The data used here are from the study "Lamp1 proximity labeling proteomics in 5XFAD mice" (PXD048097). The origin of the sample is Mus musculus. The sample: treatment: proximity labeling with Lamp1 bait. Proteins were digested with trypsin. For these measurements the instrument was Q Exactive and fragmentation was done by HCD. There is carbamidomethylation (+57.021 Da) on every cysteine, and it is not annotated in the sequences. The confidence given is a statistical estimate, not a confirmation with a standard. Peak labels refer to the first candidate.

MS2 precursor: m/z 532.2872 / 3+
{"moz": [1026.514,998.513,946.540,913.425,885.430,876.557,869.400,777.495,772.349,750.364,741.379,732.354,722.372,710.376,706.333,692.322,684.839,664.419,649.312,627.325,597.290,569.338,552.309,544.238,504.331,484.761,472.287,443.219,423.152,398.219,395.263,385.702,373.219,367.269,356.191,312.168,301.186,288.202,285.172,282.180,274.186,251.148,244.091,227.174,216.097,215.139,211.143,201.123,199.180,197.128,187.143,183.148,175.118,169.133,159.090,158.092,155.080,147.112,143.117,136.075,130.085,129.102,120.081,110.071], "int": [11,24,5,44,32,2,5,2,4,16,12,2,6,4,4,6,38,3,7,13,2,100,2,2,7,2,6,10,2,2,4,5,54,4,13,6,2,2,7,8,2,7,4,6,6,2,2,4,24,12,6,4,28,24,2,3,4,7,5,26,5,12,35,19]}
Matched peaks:
- imm Y, 136.075
- y_1-NH3+, 158.092
- internal-PV-CO, 169.133
- y_1+, 175.118
- internal-IP-CO, 183.148
- internal-PV, 197.128
- a_2+, 199.180
- internal-IP, 211.143
- b_2+, 227.174
- y_5++, 285.172
- y_3-NH3+, 356.191
- y_3+, 373.219
- y_4+, 472.287
- y_5-NH3+, 552.309
- y_5+, 569.338
- y_11++, 627.325
- b_6+, 649.312
- y_6-H2O+, 664.419
- y_12++, 684.839
- b_7-H2O+, 732.354
- y_13++, 741.379
- b_7+, 750.364
- a_8+, 885.430
- b_8+, 913.425
- y_8+, 946.540
- a_9+, 998.513
- b_9+, 1026.514
Matches:
  LLDAVDTYIPVPTR + a sodium ion in place of a proton (+21.982 Da) (site open) 0.90
Taxon: Mus musculus
Observed mass: 1593.840 Da